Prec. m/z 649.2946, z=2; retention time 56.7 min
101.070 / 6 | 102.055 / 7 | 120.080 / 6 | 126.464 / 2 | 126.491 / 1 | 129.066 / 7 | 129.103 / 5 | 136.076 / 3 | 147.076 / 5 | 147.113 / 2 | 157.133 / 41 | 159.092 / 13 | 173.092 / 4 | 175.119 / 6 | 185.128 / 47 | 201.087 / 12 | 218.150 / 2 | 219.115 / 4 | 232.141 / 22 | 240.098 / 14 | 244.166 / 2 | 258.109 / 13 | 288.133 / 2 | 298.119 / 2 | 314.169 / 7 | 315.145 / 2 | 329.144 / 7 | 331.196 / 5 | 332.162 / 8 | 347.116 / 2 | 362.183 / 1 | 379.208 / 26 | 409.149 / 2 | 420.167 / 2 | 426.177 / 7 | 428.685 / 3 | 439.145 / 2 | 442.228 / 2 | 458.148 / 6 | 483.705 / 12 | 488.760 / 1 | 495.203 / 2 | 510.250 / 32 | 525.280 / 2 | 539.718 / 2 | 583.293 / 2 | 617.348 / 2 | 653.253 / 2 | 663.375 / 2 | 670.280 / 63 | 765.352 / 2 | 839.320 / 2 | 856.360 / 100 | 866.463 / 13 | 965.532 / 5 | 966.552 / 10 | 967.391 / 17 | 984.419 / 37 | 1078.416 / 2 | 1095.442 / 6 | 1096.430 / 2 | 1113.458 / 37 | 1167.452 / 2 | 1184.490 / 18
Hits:
* LAEQWC(cam)MFGR (99%)
Formula: C57H84N16O15S2 | Calculated mass: 1296.5743 Da | Cleavages seen: 9 of 9 | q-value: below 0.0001 | Taxon: Sordaria macrospora | Measured neutral mass: 1296.575 Da | Residues the ladder does not order: none
Assigned peaks:
175.12 y1
232.14 y2
379.21 y3
510.25 y4
670.28 y5
856.36 y6
428.69 y6^2+
984.42 y7
1113.46 y8
1184.49 y9
185.13 b2
314.17 b3
442.23 b4
362.18 y3-17
653.25 y5-17
839.32 y6-17
420.17 y6-17^2+
967.39 y7-17
1095.44 y8-18
1096.43 y8-17
157.13 a2
173.09 internal AE-28
201.09 internal AE
240.10 internal EQ-18
258.11 internal EQ
315.15 internal QW
329.14 internal AEQ
347.12 internal WC(cam)
439.15 internal C(cam)MF
101.07 imm(Q)
102.06 imm(E)
120.08 imm(F)
159.09 imm(W)

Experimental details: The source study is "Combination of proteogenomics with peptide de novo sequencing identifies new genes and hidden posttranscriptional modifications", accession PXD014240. The sample was sourced from Sordaria macrospora. The sample: strain: R19027 (wild type); genotype: wild type; genome: PRJNA391581; material: mycelium; time: 7 days; medium: BMM liquid medium; method: trypsin digestion, pH 8. Digestion enzyme: trypsin.